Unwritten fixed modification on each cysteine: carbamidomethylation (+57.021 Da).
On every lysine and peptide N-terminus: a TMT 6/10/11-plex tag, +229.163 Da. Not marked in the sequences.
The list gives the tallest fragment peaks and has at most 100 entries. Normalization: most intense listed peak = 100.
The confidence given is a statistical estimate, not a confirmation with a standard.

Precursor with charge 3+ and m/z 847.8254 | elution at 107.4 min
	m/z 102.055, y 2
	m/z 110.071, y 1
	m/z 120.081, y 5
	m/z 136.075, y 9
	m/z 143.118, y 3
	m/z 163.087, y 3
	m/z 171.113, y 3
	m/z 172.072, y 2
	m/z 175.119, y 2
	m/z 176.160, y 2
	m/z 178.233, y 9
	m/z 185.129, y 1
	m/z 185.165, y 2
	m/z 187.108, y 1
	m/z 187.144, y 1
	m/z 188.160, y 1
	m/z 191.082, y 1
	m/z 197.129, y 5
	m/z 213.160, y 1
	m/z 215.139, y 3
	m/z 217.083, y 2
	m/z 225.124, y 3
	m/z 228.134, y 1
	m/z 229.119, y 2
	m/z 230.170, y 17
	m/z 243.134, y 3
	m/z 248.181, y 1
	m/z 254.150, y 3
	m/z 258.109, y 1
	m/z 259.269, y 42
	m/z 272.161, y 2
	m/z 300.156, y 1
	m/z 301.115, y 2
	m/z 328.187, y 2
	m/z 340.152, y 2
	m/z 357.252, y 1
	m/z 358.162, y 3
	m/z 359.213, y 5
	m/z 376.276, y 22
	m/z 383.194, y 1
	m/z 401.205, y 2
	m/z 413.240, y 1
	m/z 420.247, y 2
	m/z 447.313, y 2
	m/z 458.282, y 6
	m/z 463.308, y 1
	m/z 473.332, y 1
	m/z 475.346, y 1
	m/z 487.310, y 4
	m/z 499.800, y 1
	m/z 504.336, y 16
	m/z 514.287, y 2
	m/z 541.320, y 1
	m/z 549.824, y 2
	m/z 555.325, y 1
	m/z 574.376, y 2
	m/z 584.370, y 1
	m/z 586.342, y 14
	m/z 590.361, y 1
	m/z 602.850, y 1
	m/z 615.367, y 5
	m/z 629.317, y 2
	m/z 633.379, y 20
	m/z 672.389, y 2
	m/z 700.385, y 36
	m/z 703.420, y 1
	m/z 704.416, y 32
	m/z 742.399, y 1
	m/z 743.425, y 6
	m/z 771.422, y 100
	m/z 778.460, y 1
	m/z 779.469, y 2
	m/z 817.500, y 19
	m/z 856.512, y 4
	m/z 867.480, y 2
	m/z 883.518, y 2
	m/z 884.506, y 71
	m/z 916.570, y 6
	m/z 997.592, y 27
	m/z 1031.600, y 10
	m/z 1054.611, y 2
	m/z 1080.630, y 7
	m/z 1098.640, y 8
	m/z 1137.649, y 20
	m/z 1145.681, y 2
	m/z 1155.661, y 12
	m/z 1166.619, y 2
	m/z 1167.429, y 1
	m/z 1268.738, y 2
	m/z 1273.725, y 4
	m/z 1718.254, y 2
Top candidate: EVQNAILTGIELDVLAEQK, 99%
Calculated monoisotopic mass: 2540.4467 Da
Error: +3.0 ppm
Explained intensity: 81%
Cleavages seen: 17 of 18
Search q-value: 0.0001
Taxon: Bacillus subtilis
Precursor neutral mass: 2540.454 Da
Fragment annotation: b_5 at 771.422, b_6 at 884.506, b_4 at 700.385, y_4 at 704.416, b_7 at 997.592, y_1 at 376.276, b_9-H2O at 1137.649, y_3 at 633.379, y_5 at 817.500, cleaved tag at 230.170, y_2 at 504.336, b_3 at 586.342, b_9 at 1155.661, y_7 at 1031.600, b_8 at 1098.640, b_8-H2O at 1080.630, b_2 at 458.282, a_5 at 743.425, y_6 at 916.570, y_3-H2O at 615.367, internal LT-H2O at 197.129, b_1 at 359.213, y_2-NH3 at 487.310, a_6 at 856.512, y_9 at 1273.725, internal IE at 243.134, internal GI-CO at 143.118, internal LT at 215.139, internal ELD at 358.162, internal GI at 171.113, internal LTG-H2O at 254.150, internal IE-H2O at 225.124, internal LTG at 272.161, internal TGIE at 401.205, Imm-E at 102.055, a_4 at 672.389, internal LD at 229.119, internal VL-CO at 185.165, b_6-NH3 at 867.480, internal ELD-H2O at 340.152, b_10 at 1268.738, internal LDV at 328.187, internal AI at 185.129, internal GIE at 300.156, internal VL at 213.160, internal EQ at 258.109, internal VQ at 228.134, internal LT-CO at 187.144, internal GIEL at 413.240

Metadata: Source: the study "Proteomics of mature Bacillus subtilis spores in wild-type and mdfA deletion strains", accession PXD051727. Taxonomy: Bacillus subtilis PY79. The sample: strain: PY79; material: mature spores; extract: high pH reversed-phase peptide fraction; fraction: 3. Proteins were cut into peptides with trypsin. The instrument was Orbitrap Fusion.